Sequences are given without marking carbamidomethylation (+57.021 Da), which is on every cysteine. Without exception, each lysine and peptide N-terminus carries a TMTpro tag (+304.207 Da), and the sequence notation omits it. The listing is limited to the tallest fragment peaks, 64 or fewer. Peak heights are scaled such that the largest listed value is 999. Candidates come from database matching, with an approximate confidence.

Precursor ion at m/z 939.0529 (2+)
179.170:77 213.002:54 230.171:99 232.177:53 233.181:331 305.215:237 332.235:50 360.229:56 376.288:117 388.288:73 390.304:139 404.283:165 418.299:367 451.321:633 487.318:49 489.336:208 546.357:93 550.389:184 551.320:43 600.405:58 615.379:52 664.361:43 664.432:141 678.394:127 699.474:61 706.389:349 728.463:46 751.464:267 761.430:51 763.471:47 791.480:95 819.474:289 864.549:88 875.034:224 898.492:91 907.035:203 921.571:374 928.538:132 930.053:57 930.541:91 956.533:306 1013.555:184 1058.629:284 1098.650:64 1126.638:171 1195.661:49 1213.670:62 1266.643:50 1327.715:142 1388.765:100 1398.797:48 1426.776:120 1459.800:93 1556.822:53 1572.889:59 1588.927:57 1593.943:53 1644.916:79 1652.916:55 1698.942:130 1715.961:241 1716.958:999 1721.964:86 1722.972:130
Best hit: LAGCIHGLSNVK 99%
Modifications: only the fixed ones
Molecular formula: C70[13C]14H143N19[15N]4O22S
Matched intensity: 58%
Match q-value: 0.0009
Protein match: Isocitrate dehydrogenase [NADP], mitochondrial (IDH2, P48735)
Organism: Homo sapiens
Precursor neutral mass: 1876.091 Da
Specificity: one end was not made by the enzyme
Residues whose order the peaks leave open: none
Matched peaks: y1+ = 451.321, y6+ = 921.571, b1+ = 418.299, b4+ = 706.389, b6+ = 956.533, b5+ = 819.474, y7+ = 1058.629, y4+ = 751.464, whole tag = 305.215, b2+ = 489.336, y2+ = 550.389, b7+ = 1013.555, b8+ = 1126.638, b10+ = 1327.715, y3+ = 664.432, a1+ = 390.304, a6+ = 928.538, a4+ = 678.394, b11+ = 1426.776, y10+ = 1388.765, a5+ = 791.480, b3+ = 546.357, y11+ = 1459.800, precursor-NH3++ = 930.541, y5+ = 864.549, a8+ = 1098.650, b9+ = 1213.670, precursor-H2O++ = 930.053, b9-H2O+ = 1195.661, b10++ = 664.361

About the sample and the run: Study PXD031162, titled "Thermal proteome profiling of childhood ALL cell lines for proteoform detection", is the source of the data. Taxon: Homo sapiens. The sample: material: cells; health: childhood B cell precursor acute lymphoblastic leukemia; extract: soluble protein after heat treatment; fraction: 56. Digestion: trypsin. Fragment spectra were generated by HCD and measured on Q Exactive HF.